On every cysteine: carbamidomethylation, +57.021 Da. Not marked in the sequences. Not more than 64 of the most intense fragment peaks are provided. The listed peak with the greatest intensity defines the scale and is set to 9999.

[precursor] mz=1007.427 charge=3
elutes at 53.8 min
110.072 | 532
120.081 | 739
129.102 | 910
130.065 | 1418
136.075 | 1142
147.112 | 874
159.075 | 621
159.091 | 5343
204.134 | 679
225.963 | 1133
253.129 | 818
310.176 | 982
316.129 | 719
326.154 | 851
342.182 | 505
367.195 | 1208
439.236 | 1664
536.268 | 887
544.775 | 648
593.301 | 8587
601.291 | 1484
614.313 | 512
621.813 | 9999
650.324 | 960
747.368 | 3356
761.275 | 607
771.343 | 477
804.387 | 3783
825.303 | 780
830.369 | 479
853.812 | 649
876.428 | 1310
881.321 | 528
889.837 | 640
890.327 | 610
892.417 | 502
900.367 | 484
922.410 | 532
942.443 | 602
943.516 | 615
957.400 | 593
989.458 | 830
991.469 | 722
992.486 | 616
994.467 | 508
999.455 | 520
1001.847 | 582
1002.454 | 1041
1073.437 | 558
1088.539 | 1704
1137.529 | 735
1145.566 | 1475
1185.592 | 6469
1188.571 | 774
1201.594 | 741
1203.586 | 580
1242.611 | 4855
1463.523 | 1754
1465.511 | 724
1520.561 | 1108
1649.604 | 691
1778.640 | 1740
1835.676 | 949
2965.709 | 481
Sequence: none found
Neutral mass: 3019.259 Da

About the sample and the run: Material from Scophthalmus maximus was analysed. Experimental condition: material: liver lipid droplets; time: 48 hours post-injection; treatment: PBS injection (control). Peptides were generated by digestion with trypsin. These are HCD spectra acquired on Q Exactive HF.